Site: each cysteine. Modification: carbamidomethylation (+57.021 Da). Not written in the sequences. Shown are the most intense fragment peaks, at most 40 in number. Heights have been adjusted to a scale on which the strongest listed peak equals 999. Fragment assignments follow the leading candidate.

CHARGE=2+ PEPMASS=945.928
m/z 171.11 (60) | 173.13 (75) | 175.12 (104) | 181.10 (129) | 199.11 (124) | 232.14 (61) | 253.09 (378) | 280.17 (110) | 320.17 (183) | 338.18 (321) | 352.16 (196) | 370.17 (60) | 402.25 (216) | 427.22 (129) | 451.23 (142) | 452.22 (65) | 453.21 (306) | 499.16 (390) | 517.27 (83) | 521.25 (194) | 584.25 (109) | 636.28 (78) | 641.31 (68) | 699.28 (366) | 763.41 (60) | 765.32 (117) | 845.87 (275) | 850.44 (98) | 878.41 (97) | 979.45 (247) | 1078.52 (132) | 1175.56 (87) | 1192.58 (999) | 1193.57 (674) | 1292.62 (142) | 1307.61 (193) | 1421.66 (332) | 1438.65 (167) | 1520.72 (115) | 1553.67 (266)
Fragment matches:
175.12: y1 +R
402.25: y3 +LN
517.27: y4 +D
763.41: y6 +FV
850.44: y7 +S
1192.58: y10 +PNM
1307.61: y11 +D
1438.65: y12 +M
1553.67: y13 +D
845.87: y14++ +H
338.18: b3 +SIH
453.21: b4 +D
584.25: b5 +M
699.28: b6 +D
1175.56: y10-NH3
320.17: b3-H2O
173.13: a2
253.09: int(HD)
499.16: int(HDMD)
Shortlist:
#1 SIHDMDPNMSFVDLNR, 99%
Mods: none; Calculated mass: 1889.8400 Da; Share of listed intensity explained: 59%; Protein match: Aspartyl/glutamyl-tRNA(Asn/Gln) amidotransferase subunit B (gatB, A1B3C9)
Likely interfering peptide: GNPTVEVDVTLEDGTMGR, charge 2, m/z 945.45; its peaks: y2 232.14, b4 370.17, y5 521.25, y6 636.28, y7 765.32, y8 878.41, y9 979.45, y10 1078.52, y12 1292.62, y13 1421.66, y14 1520.72

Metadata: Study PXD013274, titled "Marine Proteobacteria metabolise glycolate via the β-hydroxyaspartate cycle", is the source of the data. In terms of species, the sample is from Paracoccus denitrificans PD1222. Proteins were proteolysed with trypsin. Instrument of acquisition: Q Exactive.